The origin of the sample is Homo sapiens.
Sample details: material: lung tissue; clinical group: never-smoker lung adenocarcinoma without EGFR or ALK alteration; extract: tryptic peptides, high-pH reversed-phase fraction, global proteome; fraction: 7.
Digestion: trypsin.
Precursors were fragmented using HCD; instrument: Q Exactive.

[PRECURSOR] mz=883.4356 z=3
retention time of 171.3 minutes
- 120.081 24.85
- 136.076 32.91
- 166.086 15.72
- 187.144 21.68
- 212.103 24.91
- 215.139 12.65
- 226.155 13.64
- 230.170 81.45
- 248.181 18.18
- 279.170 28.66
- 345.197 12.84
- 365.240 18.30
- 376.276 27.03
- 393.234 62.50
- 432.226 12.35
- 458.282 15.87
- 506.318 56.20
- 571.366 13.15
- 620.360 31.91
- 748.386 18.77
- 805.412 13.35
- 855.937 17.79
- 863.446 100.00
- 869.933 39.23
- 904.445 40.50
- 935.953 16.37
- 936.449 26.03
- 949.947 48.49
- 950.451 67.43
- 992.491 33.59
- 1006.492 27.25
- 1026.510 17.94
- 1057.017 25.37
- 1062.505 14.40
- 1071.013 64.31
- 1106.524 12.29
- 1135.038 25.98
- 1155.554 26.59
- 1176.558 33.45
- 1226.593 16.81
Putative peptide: (tmt)-YLNQDYEALRNEC(cam)LEAGTLF
Confidence: confident
Elemental formula: C114[13C]4H179N28[15N]O38S; Calculated monoisotopic mass: 2647.2791 Da; Precursor error: +2.2 ppm; Intensity explained: 75%; Bond coverage: 17 of 19; Protein match: Calpain-2 catalytic subunit (CAPN2, P17655); Species: Homo sapiens; Measured neutral mass: 2647.285 Da; Termini: one end was not made by the enzyme; Order not shown by the fragments: Q4-D5, L9-R10
Explained peaks: 120.081 Imm-F, 136.076 Imm-Y, 166.086 y1, 187.144 internal-TL-CO, 215.139 internal-TL, 230.170 tag ion, 279.170 y2, 365.240 a1, 393.234 b1, 506.318 b2, 620.360 b3, 748.386 b10 2+, 805.412 b11 2+, 863.446 b5, 869.933 b12 2+, 949.947 b13 2+, 950.451 b13 2+ iso1, 1006.492 b14 2+, 1026.510 b6, 1062.505 b15-NH3 2+, 1071.013 b15 2+, 1106.524 b16 2+, 1135.038 b17 2+, 1155.554 b7, 1176.558 b18-H2O 2+, 1226.593 b8